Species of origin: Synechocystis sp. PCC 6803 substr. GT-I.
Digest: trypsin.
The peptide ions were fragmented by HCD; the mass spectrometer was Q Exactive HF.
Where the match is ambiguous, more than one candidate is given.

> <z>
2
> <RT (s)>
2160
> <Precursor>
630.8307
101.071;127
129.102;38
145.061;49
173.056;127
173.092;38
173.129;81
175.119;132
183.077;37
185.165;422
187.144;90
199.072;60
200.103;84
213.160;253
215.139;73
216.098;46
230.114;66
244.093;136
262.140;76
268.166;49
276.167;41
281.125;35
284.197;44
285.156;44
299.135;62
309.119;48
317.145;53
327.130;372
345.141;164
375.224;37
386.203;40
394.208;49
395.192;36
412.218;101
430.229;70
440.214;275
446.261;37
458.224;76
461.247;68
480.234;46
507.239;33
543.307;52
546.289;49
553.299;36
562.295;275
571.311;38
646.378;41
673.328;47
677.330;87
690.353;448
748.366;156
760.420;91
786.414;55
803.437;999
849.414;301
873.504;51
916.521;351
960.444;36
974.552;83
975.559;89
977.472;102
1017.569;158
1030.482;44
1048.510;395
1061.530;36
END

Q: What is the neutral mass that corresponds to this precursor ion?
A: A neutral mass of 1259.647 Da follows from (m/z − 1.00728) × 2.

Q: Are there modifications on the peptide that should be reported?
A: Yes. Present: deamidation on N1.

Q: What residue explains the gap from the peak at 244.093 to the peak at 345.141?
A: Gap: 101.048 | Match: threonine (T) | Residue mass: 101.048

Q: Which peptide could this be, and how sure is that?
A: N[+0.9840]GATILQTNATR
Confidence: 99%
Other contenders: none

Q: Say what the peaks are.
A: 101.071 immonium Q, 145.061 a2, 173.056 b2, 173.092 internal AT, 175.119 y1, 187.144 internal TI-CO, 215.139 internal TI, 216.098 a3, 230.114 internal QT, 244.093 b3, 276.167 y2, 317.145 a4, 327.130 b4-H2O, 345.141 b4, 430.229 a5, 440.214 b5-H2O, 458.224 b5, 461.247 y4, 553.299 b6-H2O, 562.295 y5, 571.311 b6, 673.328 y6-NH3, 690.353 y6, 786.414 y7-NH3, 803.437 y7, 916.521 y8, 1017.569 y9

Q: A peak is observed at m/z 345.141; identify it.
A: m/z 345.141 is assigned as b4, that is, the first 4 residues (NGAT), charge 1+.

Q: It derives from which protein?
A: Uncharacterized protein sll0103 (sll0103, Q55874), residues 377 to 388.